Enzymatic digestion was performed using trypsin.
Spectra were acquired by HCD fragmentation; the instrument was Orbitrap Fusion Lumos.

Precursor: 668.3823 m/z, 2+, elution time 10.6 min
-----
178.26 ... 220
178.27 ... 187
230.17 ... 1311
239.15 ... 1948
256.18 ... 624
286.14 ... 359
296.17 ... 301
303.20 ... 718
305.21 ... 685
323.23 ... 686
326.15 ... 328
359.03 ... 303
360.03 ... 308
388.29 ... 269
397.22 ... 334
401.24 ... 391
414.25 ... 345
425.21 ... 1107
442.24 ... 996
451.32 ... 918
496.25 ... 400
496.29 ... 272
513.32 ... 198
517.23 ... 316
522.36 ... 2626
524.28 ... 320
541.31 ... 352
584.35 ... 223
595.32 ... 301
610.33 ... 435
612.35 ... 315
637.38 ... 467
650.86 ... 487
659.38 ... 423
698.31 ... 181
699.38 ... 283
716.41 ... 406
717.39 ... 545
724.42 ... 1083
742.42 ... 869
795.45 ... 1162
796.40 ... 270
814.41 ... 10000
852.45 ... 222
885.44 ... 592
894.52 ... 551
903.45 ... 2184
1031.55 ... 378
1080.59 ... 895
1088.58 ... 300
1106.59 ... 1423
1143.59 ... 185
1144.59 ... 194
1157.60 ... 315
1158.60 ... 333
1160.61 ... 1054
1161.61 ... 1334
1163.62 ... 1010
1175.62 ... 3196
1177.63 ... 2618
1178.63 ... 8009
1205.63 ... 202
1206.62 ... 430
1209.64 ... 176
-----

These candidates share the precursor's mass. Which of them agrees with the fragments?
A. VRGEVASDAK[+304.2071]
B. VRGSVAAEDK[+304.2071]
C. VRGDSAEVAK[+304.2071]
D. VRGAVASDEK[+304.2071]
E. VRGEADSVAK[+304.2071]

A fits best.

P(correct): 99%
Assigned peaks:
ion	m/z
b8	814.41
y2	522.36
b2-17	239.15
y5	795.45
b4-17	425.21
y4	724.42
b4	442.24
y1	451.32
y8	1080.59
tag ion	305.21
b2	256.18
b9	885.44
y6	894.52
y3	637.38
y9-17(2+)	610.33
parent-18(2+)	659.38
GEV internal	286.14
b5	541.31
a4	414.25
b5-17	524.28
b6	612.35
b6-17	595.32
b3-17	296.17
b7	699.38
b8-18	796.40
a6	584.35
a5	513.32